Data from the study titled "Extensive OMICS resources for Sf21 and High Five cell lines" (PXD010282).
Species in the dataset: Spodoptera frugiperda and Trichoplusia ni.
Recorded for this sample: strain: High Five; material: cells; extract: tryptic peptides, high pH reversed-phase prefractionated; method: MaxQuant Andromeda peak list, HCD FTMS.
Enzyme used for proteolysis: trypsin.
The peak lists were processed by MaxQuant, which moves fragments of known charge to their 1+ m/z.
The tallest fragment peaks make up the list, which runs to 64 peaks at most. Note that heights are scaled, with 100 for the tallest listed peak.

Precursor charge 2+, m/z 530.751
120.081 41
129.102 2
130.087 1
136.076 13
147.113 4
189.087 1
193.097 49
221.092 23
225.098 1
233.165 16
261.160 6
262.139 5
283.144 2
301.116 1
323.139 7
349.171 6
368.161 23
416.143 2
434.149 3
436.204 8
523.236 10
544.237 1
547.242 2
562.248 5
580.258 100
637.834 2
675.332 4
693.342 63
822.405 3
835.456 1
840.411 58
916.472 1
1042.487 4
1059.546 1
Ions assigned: 147.113: y1 +K | 262.139: y2 +D | 349.171: y3 +S | 436.204: y4 +S | 523.236: y5 +S | 580.258: y6 +G | 693.342: y7 +L | 840.411: y8 +F | 221.092: b2 +GY | 368.161: b3 +F | 129.102: y1-H2O | 130.087: y1-NH3 | 562.248: y6-H2O | 675.332: y7-H2O | 822.405: y8-H2O | 193.097: a2 | 233.165: int. FL-CO | 261.160: int. FL | 120.081: imm(F) | 136.076: imm(Y)
Sequences that fit:
1) GYFLGSSSDK (99%)
Formula: C47H69N11O17
Theoretical neutral mass: 1059.4873 Da
Measured neutral mass: 1059.487 Da
Order not fixed by the main ion series: G1-Y2